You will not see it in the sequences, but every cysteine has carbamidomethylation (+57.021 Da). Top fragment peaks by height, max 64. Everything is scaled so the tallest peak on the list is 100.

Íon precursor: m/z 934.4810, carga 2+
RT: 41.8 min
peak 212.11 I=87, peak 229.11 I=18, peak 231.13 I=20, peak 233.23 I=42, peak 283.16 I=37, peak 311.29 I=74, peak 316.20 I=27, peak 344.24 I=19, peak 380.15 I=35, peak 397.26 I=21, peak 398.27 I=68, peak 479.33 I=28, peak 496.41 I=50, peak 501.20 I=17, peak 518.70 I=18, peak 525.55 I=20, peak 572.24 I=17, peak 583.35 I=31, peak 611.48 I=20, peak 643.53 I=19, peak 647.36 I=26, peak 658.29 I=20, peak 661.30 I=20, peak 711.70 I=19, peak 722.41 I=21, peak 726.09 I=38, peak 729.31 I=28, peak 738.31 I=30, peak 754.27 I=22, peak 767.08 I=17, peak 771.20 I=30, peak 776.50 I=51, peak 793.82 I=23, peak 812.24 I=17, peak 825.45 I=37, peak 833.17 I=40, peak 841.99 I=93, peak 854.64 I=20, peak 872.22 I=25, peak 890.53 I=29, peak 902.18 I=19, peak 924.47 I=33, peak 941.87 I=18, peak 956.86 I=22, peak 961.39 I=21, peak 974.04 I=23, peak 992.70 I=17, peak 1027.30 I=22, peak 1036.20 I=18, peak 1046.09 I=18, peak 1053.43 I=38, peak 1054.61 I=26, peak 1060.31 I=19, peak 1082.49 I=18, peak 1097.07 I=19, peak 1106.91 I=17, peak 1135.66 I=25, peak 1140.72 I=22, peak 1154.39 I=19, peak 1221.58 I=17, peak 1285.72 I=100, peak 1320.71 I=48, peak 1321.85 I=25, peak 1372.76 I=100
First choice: NAPNVSPNLAKDVWETL, confident, 99%
Modified residues: none; Elemental formula: C83H130N22O27; Monoisotopic mass: 1866.9476 Da; Mass error: -0.1 ppm; Intensity explained: 40%; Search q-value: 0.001; Source protein: Prolyl 4-hydroxylase subunit alpha-1 (dpy-18, Q10576); Taxon: Caenorhabditis elegans; Observed mass: 1866.947 Da; Order not shown by the fragments: N1-A2, P7-A10, K11-D12, W14-E15, T16-L17
Matched peaks:
ion	m/z
y2	233.23
y5	647.36
y7	890.53
y11	1285.72
y11++	643.53
y12	1372.76
y15++	841.99
b3	283.16
b4	397.26
b5	496.41
b6	583.35
b12	1221.58
b12++	611.48
b13	1320.71
y3-H2O	344.24
b4-NH3	380.15
b5-NH3	479.33
b8-H2O	776.50
b13 isotope	1321.85

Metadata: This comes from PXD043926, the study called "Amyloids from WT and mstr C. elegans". The analysed material came from Caenorhabditis elegans. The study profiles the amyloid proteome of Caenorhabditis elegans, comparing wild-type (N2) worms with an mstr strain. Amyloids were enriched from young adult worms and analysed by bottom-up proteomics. Sample conditions: strain: N2; genotype: wild type; material: whole worms; time: young adult; extract: amyloid enrichment (water-recovered, NaCl-precipitated insoluble fraction). enzyme=trypsin. Spectra from Orbitrap Fusion Lumos, fragmentation method HCD. Fragment masses are of low resolution, good to about 0.5 m/z.